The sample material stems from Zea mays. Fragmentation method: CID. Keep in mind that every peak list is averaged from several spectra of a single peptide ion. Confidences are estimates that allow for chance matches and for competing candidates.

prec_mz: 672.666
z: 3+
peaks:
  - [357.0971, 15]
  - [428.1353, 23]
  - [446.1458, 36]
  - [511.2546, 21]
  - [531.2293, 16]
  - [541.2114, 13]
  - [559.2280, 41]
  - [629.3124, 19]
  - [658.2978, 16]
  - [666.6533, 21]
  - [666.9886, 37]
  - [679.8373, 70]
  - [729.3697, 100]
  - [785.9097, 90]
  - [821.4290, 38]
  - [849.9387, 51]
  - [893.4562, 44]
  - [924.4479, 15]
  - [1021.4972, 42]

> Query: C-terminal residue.
That is arginine (R).

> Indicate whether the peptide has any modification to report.
No modifications to list.

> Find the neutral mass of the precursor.
Subtract 1.00728 from the m/z and multiply the result by 3: 2014.976 Da.

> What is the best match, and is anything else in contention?
DDSGALVTVHPPFAGDYVR
Confidence in the match: very high, 99%
Close rivals: none

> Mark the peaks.
- b4-H2O, 357.0971
- b5-H2O, 428.1353
- b5, 446.1458
- y9++, 511.2546
- a6, 531.2293
- b6, 559.2280
- y11++, 629.3124
- b7, 658.2978
- precursor-H2O+++, 666.6533
- precursor-H2O+++ 13C, 666.9886
- y12++, 679.8373
- y13++, 729.3697
- y14++, 785.9097
- y15++, 821.4290
- y16++, 849.9387
- y17++, 893.4562
- y8, 924.4479
- y9, 1021.4972

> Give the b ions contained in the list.
b5, b6 and b7.